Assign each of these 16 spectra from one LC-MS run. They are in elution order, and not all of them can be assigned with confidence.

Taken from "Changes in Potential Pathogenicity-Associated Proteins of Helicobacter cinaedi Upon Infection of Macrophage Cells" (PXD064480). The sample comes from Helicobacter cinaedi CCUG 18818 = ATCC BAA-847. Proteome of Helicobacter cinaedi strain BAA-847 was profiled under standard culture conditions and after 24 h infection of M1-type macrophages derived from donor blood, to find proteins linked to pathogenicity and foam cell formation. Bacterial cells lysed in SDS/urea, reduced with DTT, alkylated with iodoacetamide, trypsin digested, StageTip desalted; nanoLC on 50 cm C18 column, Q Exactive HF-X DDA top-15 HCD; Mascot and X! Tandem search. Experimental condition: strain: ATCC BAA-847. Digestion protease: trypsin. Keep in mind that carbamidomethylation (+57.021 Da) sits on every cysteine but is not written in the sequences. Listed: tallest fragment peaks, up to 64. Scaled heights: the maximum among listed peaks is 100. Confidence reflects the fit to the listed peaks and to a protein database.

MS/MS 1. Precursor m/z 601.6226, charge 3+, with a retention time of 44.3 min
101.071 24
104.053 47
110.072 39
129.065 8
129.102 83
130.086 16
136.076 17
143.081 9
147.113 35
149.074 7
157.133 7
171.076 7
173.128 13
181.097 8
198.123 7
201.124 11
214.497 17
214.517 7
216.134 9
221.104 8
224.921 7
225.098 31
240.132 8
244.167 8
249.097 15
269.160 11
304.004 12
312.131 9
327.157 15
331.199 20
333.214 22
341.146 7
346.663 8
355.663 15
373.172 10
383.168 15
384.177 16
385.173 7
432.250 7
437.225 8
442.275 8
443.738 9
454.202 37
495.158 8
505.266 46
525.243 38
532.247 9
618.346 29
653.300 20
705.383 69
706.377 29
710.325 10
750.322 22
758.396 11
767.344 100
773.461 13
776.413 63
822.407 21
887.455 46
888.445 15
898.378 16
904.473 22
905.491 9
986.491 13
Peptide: SHSAAAQGGMQASLGN[Deamidated]SVK with an M+1 precursor, probability 90%
Neutral mass: 1801.846 Da (M+1 peak)
Ion assignments:
101.071 → imm(Q)
104.053 → imm(M)
110.072 → imm(H)
129.102 → y1-18
130.086 → y1-17
143.081 → int. AA
147.113 → y1
173.128 → int. SL-28
201.124 → int. SL
225.098 → b2
312.131 → b3
327.157 → b7^2
333.214 → y3
346.663 → b8-18^2
355.663 → b8^2
373.172 → int. SLGN[Deamidated]
383.168 → b4
384.177 → b9^2
443.738 → y9-18^2
454.202 → b5
505.266 → y5
525.243 → b6
618.346 → y6
653.300 → b7
705.383 → y7
710.325 → b8
750.322 → b9-17
758.396 → y8-18
767.344 → b9
776.413 → y8
887.455 → y9-17
898.378 → b10
904.473 → y9

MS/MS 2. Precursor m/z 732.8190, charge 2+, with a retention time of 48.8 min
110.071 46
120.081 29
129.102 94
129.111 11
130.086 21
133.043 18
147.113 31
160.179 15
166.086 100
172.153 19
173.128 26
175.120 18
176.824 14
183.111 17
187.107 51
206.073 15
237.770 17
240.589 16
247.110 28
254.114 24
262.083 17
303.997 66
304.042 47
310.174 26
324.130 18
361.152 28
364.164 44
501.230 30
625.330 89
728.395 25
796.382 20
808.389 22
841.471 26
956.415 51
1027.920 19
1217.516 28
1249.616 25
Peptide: VM[Oxidation]NFCTQEQYK with an M+1 precursor, probability 99%
Neutral mass: 1463.623 Da (M+1 peak)
Ion assignments:
120.081 → imm(F)
129.102 → y1-18
130.086 → y1-17
133.043 → imm(C(cam))
147.113 → y1
183.111 → b2-64
247.110 → b2
310.174 → y2
361.152 → b3
796.382 → y6
956.415 → y7
1217.516 → y9

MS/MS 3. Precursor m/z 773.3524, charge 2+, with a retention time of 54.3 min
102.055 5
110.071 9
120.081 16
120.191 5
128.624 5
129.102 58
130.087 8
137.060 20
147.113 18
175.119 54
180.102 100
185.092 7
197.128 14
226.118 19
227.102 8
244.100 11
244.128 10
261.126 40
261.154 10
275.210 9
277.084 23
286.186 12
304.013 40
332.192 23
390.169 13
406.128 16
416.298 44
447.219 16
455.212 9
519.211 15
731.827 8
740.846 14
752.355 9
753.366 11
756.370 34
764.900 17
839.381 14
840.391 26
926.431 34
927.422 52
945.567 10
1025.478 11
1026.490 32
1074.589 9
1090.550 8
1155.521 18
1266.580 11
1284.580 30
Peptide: IM[Oxidation]EEVSSGTFDANK with an M+2 precursor, probability 99%
Neutral mass: 1544.690 Da (M+2 peak)
Ion assignments:
102.055 → imm(E)
120.081 → imm(F)
129.102 → y1-18
130.087 → y1-17
147.113 → y1
197.128 → b2-64
244.128 → y2-17
261.126 → b2
261.154 → y2
332.192 → y3
390.169 → b3
406.128 → int. M[Oxidation]EE
447.219 → y4
455.212 → b4-64
519.211 → b4
752.355 → y7
839.381 → y8
840.391 → y8+i
1025.478 → y10
1026.490 → y10+i

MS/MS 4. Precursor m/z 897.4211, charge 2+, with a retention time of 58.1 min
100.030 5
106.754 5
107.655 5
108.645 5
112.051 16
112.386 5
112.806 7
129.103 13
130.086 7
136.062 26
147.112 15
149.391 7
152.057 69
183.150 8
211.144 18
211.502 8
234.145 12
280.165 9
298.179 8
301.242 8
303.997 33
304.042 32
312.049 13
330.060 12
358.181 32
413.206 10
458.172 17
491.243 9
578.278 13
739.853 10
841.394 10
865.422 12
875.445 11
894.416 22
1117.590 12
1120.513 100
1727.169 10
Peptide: IDSPLM[Oxidation]PESTQSGAESK with an M+1 precursor, probability 90%
Neutral mass: 1792.828 Da (M+1 peak)
Ion assignments:
129.103 → y1-18
130.086 → y1-17
147.112 → y1
234.145 → y2
280.165 → int. SPL-18
298.179 → int. SPL
358.181 → int. PLM[Oxidation]
413.206 → b4
491.243 → y5
578.278 → y6
894.416 → y9
1120.513 → y11

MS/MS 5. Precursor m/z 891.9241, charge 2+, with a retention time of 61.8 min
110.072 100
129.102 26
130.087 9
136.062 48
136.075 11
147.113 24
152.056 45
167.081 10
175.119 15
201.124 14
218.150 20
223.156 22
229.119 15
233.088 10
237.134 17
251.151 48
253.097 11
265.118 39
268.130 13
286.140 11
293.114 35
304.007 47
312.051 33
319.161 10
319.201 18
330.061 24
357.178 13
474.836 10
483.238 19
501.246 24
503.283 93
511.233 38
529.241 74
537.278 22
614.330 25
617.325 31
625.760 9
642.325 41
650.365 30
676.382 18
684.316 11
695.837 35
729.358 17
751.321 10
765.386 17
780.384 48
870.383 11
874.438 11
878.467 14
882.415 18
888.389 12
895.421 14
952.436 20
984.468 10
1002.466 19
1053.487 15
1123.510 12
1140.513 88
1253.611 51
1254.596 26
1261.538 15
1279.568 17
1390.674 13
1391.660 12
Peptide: EYVHLSTGN[Deamidated]YNPSTAK with an M+1 precursor, probability 90%
Neutral mass: 1781.834 Da (M+1 peak)
Ion assignments:
110.072 → imm(H)
129.102 → y1-18
130.087 → y1-17
136.075 → imm(Y)
147.113 → y1
201.124 → y2-17
218.150 → y2
223.156 → int. HL-28
237.134 → int. VH
251.151 → int. HL
265.118 → a2
268.130 → int. PST-18
286.140 → int. PST
293.114 → b2
319.201 → y3
357.178 → int. PSTA
501.246 → a4
503.283 → y5
511.233 → b4-18
529.241 → b4
614.330 → a5
617.325 → y6
642.325 → b5
695.837 → y13^2
729.358 → b6
780.384 → y7
882.415 → p-18^2
895.421 → y8
952.436 → y9
1002.466 → b9
1053.487 → y10
1123.510 → y11-17
1140.513 → y11
1253.611 → y12
1261.538 → b11-18
1279.568 → b11
1390.674 → y13

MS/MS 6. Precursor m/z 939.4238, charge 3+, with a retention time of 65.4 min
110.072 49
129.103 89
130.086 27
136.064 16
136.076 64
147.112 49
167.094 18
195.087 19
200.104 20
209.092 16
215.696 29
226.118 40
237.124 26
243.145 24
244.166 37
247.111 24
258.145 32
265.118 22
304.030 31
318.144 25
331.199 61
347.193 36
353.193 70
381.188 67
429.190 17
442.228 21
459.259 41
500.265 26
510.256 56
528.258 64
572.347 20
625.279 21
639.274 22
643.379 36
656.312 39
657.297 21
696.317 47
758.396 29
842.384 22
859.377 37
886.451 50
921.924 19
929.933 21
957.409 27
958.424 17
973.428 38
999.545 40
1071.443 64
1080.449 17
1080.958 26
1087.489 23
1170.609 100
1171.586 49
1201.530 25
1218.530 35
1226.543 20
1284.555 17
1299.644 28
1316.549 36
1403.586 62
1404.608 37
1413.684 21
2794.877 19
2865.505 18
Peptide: VSGHFQADDGGVNKSN[Deamidated]DINYADYAEK with an M+1 precursor, probability 90%
Neutral mass: 2815.250 Da (M+1 peak)
Ion assignments:
110.072 → imm(H)
129.103 → y1-18
130.086 → y1-17
136.076 → imm(Y)
147.112 → y1
167.094 → int. GH-28
195.087 → int. GH
200.104 → int. QA
226.118 → b3-18
243.145 → int. NK
258.145 → y2-18
347.193 → y3
353.193 → a4
381.188 → b4
429.190 → int. SGHF
510.256 → y4
528.258 → b5
625.279 → y5
656.312 → b6
696.317 → y6
842.384 → b8
859.377 → y7
921.924 → b18^2
929.933 → y17^2
957.409 → b9
973.428 → y8
1071.443 → b11
1087.489 → b21-17^2
1201.530 → y10
1226.543 → b23-17^2
1284.555 → b13
1316.549 → y11
1403.586 → y12

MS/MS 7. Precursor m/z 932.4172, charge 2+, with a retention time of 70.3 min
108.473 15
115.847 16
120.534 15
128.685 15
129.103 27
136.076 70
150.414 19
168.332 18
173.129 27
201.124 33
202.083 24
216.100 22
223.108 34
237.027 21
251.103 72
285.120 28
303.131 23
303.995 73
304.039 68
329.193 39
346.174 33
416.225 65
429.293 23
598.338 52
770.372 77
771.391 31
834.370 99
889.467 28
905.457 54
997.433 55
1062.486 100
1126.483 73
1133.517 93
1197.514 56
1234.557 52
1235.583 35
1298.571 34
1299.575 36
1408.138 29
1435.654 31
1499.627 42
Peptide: YSISNTAEYGDM[Oxidation]VSGPR with an M+1 precursor, probability 99%
Neutral mass: 1862.820 Da (M+1 peak)
Ion assignments:
136.076 → imm(Y)
223.108 → a2
251.103 → b2
285.120 → int. SNT-18
303.131 → int. SNT
329.193 → y3
346.174 → b3-18
416.225 → y4
834.370 → y8
997.433 → y9
1062.486 → y10-64
1126.483 → y10
1133.517 → y11-64
1197.514 → y11
1298.571 → y12
1299.575 → y12+i
1499.627 → y14

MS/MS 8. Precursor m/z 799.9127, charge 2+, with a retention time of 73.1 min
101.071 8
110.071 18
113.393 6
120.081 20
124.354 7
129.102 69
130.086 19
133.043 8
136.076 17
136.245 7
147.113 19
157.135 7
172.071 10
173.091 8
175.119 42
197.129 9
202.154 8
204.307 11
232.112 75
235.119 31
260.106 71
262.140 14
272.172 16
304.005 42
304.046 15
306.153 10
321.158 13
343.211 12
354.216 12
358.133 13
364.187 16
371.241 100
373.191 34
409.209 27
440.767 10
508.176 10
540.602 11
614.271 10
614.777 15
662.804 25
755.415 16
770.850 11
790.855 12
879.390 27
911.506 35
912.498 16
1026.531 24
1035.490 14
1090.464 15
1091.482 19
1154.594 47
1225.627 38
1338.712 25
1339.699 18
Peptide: CVLAGADGVNNAIAPR with an M+1 precursor, probability 99%
Neutral mass: 1597.811 Da (M+1 peak)
Ion assignments:
133.043 → a1
175.119 → y1
232.112 → a2
260.106 → b2
272.172 → y2
343.211 → y3
373.191 → b3
755.415 → y7
911.506 → y9
1026.531 → y10
1154.594 → y12
1225.627 → y13
1338.712 → y14

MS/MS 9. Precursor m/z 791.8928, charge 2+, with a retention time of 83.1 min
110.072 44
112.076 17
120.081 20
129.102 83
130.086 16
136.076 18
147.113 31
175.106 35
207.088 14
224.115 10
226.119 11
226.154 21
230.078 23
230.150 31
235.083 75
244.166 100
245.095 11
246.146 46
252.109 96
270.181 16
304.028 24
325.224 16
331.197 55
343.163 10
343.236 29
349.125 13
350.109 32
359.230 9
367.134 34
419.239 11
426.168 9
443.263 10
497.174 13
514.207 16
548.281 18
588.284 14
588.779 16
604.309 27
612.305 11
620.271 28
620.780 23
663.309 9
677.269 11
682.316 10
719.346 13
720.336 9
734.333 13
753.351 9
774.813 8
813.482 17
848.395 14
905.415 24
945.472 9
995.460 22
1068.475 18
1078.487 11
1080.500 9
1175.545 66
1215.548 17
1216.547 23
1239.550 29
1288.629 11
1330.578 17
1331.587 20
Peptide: TKLPM[Oxidation]FNADEFPR with an M+1 precursor, probability 99%
Neutral mass: 1581.771 Da (M+1 peak)
Ion assignments:
120.081 → imm(F)
230.150 → b2
325.224 → b3-18
343.236 → b3
419.239 → y3
548.281 → y4
620.271 → y10^2
663.309 → y5
734.333 → y6
848.395 → y7
995.460 → y8
1175.545 → y10-64
1239.550 → y10
1288.629 → y11-64

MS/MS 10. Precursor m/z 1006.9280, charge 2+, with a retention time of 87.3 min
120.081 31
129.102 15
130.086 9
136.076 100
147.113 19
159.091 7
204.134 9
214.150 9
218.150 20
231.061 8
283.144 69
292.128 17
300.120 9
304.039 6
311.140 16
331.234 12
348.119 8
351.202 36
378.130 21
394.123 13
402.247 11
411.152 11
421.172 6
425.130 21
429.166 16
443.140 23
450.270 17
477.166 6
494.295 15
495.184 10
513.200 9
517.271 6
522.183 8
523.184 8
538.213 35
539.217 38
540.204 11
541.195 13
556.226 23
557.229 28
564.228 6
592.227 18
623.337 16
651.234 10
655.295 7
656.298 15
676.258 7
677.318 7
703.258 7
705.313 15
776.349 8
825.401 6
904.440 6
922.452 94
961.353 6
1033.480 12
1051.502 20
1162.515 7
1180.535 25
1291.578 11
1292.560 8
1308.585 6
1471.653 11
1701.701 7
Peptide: YFN[Deamidated]DYQEEPSDEYLAK with an M+1 precursor, probability 90%
Neutral mass: 2011.841 Da (M+1 peak)
Ion assignments:
120.081 → imm(F)
129.102 → y1-18
130.086 → y1-17
136.076 → imm(Y)
147.113 → y1
218.150 → y2
231.061 → int. N[Deamidated]D
283.144 → a2
292.128 → int. YQ
300.120 → int. PSD
311.140 → b2
331.234 → y3
378.130 → int. FN[Deamidated]D
394.123 → int. N[Deamidated]DY
421.172 → int. YQE
494.295 → y4
513.200 → a4
522.183 → int. N[Deamidated]DYQ
523.184 → b4-18
541.195 → b4
592.227 → int. PSDEY
623.337 → y5
705.313 → int. PSDEYL
825.401 → y7
904.440 → y8-18
922.452 → y8
961.353 → b7
1033.480 → y9-18
1051.502 → y9
1162.515 → y10-18
1180.535 → y10
1291.578 → y11-17
1308.585 → y11
1471.653 → y12
1701.701 → y14

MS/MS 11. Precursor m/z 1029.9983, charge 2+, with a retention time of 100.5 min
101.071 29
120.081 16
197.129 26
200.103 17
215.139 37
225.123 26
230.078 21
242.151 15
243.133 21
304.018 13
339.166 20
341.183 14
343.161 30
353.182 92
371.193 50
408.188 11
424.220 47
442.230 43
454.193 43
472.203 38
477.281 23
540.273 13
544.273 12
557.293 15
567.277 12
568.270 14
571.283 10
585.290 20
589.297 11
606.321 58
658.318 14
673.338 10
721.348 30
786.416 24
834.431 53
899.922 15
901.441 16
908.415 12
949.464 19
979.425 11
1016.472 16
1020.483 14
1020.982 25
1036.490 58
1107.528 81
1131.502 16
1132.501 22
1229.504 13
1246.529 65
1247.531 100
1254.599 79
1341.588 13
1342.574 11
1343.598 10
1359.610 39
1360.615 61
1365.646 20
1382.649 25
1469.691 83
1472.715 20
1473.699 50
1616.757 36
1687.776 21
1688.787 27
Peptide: ELQAFSQFASDLDESSRK with an M+1 precursor, probability 99%
Neutral mass: 2057.982 Da (M+1 peak)
Ion assignments:
101.071 → imm(Q)
120.081 → imm(F)
200.103 → int. QA
215.139 → a2
225.123 → b2-18
242.151 → int. LQ
243.133 → b2
353.182 → b3-18
371.193 → b3
424.220 → b4-18
442.230 → b4
477.281 → y4
571.283 → b5-18
589.297 → b5
606.321 → y5
658.318 → b6-18
721.348 → y6
834.431 → y7
899.922 → y16-17^2
949.464 → y8
1020.483 → p-18^2
1020.982 → p-17^2
1036.490 → y9
1107.528 → y10
1254.599 → y11
1382.649 → y12
1469.691 → y13
1616.757 → y14

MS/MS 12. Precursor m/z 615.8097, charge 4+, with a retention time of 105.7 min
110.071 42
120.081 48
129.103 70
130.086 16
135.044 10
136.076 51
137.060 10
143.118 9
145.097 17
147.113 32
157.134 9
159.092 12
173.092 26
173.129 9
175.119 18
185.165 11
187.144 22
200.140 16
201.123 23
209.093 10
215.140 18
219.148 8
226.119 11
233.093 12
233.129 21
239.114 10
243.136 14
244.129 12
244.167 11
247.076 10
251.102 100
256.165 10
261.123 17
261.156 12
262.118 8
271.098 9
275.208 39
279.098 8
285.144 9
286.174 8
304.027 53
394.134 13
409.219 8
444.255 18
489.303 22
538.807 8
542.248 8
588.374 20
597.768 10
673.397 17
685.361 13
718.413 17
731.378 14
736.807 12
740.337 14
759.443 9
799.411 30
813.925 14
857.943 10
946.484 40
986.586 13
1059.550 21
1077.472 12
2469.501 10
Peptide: DYDLTHSPMFHQVEGLVVDKK with an M+2 precursor, probability 90%
Neutral mass: 2459.210 Da (M+2 peak)
Ion assignments:
110.071 → imm(H)
120.081 → imm(F)
129.103 → y1-18
130.086 → y1-17
136.076 → imm(Y)
147.113 → y1
251.102 → a2
275.208 → y2
279.098 → b2
286.174 → y5-17^2
489.303 → y4
588.374 → y5
736.807 → b12^2
813.925 → y14^2
986.586 → y9

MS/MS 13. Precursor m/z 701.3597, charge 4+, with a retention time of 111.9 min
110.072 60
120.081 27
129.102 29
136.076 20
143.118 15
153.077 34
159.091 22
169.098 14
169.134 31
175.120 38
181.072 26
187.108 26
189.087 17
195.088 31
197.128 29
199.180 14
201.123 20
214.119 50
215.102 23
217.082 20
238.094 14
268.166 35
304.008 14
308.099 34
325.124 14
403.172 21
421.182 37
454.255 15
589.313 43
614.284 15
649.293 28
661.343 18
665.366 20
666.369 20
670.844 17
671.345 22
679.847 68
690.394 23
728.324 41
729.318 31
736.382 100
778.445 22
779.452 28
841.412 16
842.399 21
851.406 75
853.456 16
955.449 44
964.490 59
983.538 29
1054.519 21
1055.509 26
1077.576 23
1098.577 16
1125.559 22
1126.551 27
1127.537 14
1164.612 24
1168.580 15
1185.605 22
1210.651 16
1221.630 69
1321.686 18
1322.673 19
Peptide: VN[Deamidated]VEWYPTHIAGLPVAVNINCHAAR, probability 85%; alternatively VNVEWYPTHIAGLPVAVNINCHAAR with an M+1 precursor, probability 5%
Neutral mass: 2801.410 Da
Ion assignments, assuming the first:
110.072 → imm(H)
136.076 → imm(Y)
159.091 → imm(W)
175.120 → y1
187.108 → a2
215.102 → b2
268.166 → int. GLP
454.255 → y4
614.284 → y5
661.343 → y12^2
728.324 → y6
841.412 → y7
955.449 → y8
1054.519 → y9
1125.559 → y10
1127.537 → b9
1321.686 → y12

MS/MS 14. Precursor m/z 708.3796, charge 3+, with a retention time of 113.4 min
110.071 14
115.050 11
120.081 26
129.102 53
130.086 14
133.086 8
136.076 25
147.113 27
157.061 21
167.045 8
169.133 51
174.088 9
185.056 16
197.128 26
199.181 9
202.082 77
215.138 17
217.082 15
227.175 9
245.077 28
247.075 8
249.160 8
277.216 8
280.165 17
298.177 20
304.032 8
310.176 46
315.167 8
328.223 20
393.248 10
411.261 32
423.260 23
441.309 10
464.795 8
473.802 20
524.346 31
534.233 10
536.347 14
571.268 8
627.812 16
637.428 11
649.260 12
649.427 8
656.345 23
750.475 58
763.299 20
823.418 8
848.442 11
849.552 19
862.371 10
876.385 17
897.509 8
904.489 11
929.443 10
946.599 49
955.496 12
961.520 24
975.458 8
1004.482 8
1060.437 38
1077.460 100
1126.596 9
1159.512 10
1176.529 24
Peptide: SNLNN[Deamidated]RFDDVPVTLIIYK with an M+1 precursor, probability 55%; alternatively SNLN[Deamidated]NRFDDVPVTLIIYK with an M+1 precursor, probability 35%
Neutral mass: 2122.117 Da (M+1 peak)
Ion assignments, assuming the first:
120.081 → imm(F)
129.102 → y1-18
130.086 → y1-17
136.076 → imm(Y)
147.113 → y1
169.133 → int. VP-28
174.088 → a2
185.056 → b2-17
197.128 → int. VP
199.181 → int. LI-28
202.082 → b2
215.138 → int. TL
227.175 → int. LI
280.165 → int. PVT-18
298.177 → int. PVT
310.176 → y2
315.167 → b3
328.223 → int. TLI
411.261 → int. PVTL
423.260 → y3
441.309 → int. TLII
464.795 → y8-18^2
473.802 → y8^2
524.346 → int. PVTLI
534.233 → int. N[Deamidated]RFD
536.347 → y4
637.428 → int. PVTLII
649.427 → y5
750.475 → y6
849.552 → y7
904.489 → y15^2
946.599 → y8
1060.437 → b9-17
1077.460 → b9
1159.512 → b10-17
1176.529 → b10

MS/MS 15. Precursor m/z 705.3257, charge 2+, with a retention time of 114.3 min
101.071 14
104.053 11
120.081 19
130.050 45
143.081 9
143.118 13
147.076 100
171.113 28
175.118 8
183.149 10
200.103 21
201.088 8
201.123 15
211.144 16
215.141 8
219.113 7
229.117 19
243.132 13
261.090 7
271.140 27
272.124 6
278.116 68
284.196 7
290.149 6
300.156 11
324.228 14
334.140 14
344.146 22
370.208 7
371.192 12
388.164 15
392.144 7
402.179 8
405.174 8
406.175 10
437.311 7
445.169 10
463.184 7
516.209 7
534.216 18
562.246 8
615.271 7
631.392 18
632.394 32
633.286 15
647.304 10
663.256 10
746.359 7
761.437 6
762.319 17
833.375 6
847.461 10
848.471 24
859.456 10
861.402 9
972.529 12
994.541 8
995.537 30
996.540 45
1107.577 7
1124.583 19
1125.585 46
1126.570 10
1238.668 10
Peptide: VEDFAAEVAAQMQ with an M+1 precursor, probability 99%
Neutral mass: 1408.637 Da (M+1 peak)
Ion assignments:
101.071 → imm(Q)
104.053 → imm(M)
120.081 → imm(F)
130.050 → y1-17
147.076 → y1
201.123 → a2
229.117 → b2
261.090 → y2-17
271.140 → int. AAQ
272.124 → int. AAE
278.116 → y2
290.149 → int. FAA
300.156 → int. AEV
334.140 → int. DFA
344.146 → b3
370.208 → int. VAAQ
371.192 → int. AAEV
388.164 → y3-18
392.144 → int. EDF
402.179 → int. AAQM
405.174 → int. DFAA
406.175 → y3
463.184 → int. EDFA
562.246 → b5
615.271 → b6-18
633.286 → b6
762.319 → b7
861.402 → b8

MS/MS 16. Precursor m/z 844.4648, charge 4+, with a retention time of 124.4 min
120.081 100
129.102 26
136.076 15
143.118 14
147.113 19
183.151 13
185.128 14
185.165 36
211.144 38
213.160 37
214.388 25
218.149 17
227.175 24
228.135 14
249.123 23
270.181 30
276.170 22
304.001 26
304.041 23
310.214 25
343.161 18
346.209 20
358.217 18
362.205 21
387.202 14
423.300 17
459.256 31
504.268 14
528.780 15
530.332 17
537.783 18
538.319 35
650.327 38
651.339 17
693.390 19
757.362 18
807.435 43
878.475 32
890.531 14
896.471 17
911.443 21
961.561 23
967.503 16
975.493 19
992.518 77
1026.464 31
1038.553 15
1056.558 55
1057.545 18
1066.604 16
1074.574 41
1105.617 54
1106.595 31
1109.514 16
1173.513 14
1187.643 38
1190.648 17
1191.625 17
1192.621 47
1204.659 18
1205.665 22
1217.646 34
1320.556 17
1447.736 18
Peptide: IVFKPMEAASLP[Oxidation]LVLDSVDGAVINANYALQAK with an M+1 precursor, probability 85%
Neutral mass: 3373.830 Da (M+1 peak)
Ion assignments:
120.081 → imm(F)
129.102 → y1-18
136.076 → imm(Y)
147.113 → y1
185.128 → int. AL
185.165 → a2
213.160 → b2
218.149 → y2
228.135 → int. IN
276.170 → int. FK
343.161 → int. VDGA
346.209 → y3
528.780 → b10-18^2
530.332 → y5
537.783 → b10^2
693.390 → y6
807.435 → y7
878.475 → y8
975.493 → y9-17
992.518 → y9
1056.558 → b10-18
1057.545 → b10-17
1074.574 → b10
1105.617 → y10
1187.643 → b11
1204.659 → y11
1205.665 → y11+i
1447.736 → y14